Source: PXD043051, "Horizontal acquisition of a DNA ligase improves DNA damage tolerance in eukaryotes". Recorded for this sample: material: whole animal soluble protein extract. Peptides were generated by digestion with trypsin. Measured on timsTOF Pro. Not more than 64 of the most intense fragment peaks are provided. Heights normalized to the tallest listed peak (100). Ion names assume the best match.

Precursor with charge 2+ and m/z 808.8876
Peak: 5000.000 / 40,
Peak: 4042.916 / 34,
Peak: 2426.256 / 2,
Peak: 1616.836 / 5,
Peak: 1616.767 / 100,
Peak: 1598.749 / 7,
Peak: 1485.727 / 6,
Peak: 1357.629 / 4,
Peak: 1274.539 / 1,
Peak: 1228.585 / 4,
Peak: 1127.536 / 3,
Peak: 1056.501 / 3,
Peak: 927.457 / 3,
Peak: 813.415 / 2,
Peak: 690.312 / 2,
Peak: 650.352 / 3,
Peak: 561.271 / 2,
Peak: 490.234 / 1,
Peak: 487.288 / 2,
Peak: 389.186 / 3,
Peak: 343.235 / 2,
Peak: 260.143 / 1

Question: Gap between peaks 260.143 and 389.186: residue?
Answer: Gap 129.043: glutamate (E), residue mass 129.043.

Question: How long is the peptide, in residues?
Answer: 14 residues.

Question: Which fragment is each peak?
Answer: {"343.235": "y3+", "487.288": "y5+", "650.352": "y6+", "813.415": "y7+", "927.457": "y8+", "1056.501": "y9+", "1127.536": "y10+", "1228.585": "y11+", "1357.629": "y12+", "1485.727": "y13+", "260.143": "b2+", "389.186": "b3+", "490.234": "b4+", "561.271": "b5+", "690.312": "b6+", "1274.539": "b11+", "1616.767": "precursor+"}

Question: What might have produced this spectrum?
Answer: MKETAENYYGSPVK (confident, 99%)

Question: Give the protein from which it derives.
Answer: Uncharacterized protein (EDS130_LOCUS11173, A0A814BJ95, Adineta ricciae), residues 176 to 189; the same sequence is also encoded elsewhere (other genes: 12).